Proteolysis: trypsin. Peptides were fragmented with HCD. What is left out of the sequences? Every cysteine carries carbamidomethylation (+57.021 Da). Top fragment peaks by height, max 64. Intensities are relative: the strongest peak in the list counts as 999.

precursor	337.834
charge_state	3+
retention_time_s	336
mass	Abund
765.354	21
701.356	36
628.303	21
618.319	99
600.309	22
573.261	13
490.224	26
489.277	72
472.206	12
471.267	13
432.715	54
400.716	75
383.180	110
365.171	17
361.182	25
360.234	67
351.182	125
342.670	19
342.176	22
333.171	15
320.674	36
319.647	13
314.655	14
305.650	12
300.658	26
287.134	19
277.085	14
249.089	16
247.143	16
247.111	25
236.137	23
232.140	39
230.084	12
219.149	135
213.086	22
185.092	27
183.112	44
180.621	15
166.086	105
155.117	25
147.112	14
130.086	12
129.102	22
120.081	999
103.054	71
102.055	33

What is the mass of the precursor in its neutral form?
Applying (m/z − 1.00728) × 3 yields 1010.480 Da.

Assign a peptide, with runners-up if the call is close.
FVM(ox)EEGRK - confident

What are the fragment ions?
mz,ion
102.055,imm(E)
120.081,imm(F)
129.102,y1-H2O
130.086,y1-NH3
147.112,y1
180.621,y3^2
219.149,a2
236.137,y4-H2O^2
247.111,internal VM(ox)
247.143,b2
249.089,internal M(ox)E-CO
277.085,internal M(ox)E
300.658,y5-H2O^2
351.182,y6-CH4SO^2
360.234,y3
383.180,y6^2
400.716,y7-CH4SO^2
432.715,y7^2
471.267,y4-H2O
489.277,y4
600.309,y5-H2O
618.319,y5
701.356,y6-CH4SO
765.354,y6